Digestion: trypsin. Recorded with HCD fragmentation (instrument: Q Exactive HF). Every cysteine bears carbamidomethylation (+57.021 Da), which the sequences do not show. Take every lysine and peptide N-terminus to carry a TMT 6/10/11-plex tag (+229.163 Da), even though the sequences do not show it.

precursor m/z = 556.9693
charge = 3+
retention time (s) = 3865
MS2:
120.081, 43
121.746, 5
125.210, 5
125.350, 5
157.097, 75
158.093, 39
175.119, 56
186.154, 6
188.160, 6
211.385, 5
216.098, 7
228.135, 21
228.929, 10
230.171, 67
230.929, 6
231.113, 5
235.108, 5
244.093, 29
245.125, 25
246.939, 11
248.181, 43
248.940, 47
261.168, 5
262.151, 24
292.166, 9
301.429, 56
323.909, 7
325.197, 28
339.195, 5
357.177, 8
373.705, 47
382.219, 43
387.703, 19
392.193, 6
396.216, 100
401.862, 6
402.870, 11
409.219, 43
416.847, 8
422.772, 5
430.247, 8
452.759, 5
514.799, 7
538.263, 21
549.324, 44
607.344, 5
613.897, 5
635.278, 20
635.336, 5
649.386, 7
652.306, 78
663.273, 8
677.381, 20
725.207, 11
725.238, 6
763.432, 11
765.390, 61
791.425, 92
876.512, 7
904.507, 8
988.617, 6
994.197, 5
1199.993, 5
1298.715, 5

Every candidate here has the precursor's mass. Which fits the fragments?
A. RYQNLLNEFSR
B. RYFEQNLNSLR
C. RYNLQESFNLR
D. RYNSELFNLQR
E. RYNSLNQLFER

Best fit: A

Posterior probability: 90%
Identified fragments:
396.216: b4^2
791.425: b4
652.306: y5
765.390: y6
175.119: y1
549.324: b2
120.081: imm. F
409.219: y3
158.093: y1-17
245.125: y2-17
262.151: y2
538.263: y4
635.278: y5-17
677.381: b3
387.703: b4-17^2
763.432: a4
904.507: b5
876.512: a5
649.386: a3
392.193: y3-17
339.195: b3^2
452.759: b5^2